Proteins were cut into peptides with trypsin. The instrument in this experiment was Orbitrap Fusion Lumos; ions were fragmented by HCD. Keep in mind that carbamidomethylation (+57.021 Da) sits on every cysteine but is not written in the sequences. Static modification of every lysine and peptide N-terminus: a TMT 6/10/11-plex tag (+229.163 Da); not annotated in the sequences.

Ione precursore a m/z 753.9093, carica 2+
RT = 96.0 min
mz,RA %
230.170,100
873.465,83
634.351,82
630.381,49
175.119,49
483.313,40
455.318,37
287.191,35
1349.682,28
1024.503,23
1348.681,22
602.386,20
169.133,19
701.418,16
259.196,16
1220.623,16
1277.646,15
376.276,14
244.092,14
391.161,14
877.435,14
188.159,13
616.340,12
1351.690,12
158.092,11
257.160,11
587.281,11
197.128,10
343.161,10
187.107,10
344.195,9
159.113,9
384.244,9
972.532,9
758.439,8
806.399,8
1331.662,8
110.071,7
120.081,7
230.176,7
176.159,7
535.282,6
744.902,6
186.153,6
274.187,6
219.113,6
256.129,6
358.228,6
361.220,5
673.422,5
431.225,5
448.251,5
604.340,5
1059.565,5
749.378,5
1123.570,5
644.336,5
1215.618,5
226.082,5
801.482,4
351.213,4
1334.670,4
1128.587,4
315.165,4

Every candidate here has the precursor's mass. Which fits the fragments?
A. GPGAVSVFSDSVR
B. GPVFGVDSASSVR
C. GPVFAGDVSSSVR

Option C, GPVFAGDVSSSVR. Matched b and y ions per candidate: 7 for A, 13 for B and 21 for C.

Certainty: 99%
Peak assignments: 120.081 [F immonium], 158.092 [y1-NH3], 159.113 [internal VS-CO], 169.133 [internal PV-CO], 175.119 [y1], 187.107 [internal VS], 197.128 [internal PV], 219.113 [internal FA], 230.170 [tag ion], 244.092 [internal AGD], 257.160 [y2-NH3], 259.196 [a1], 274.187 [y2], 287.191 [b1], 343.161 [internal AGDV], 344.195 [y3-NH3], 361.220 [y3], 384.244 [b2], 391.161 [internal FAGD], 431.225 [y4-NH3], 448.251 [y4], 455.318 [a3], 483.313 [b3], 535.282 [y5], 587.281 [internal PVFAGD], 602.386 [a4], 616.340 [y6-H2O], 630.381 [b4], 634.351 [y6], 673.422 [a5], 701.418 [b5], 744.902 [p-H2O^2+], 749.378 [y7], 758.439 [b6], 806.399 [y8], 873.465 [b7], 877.435 [y9], 972.532 [b8], 1024.503 [y10], 1059.565 [b9], 1123.570 [y11], 1128.587 [b10-H2O], 1215.618 [b11-H2O], 1220.623 [y12]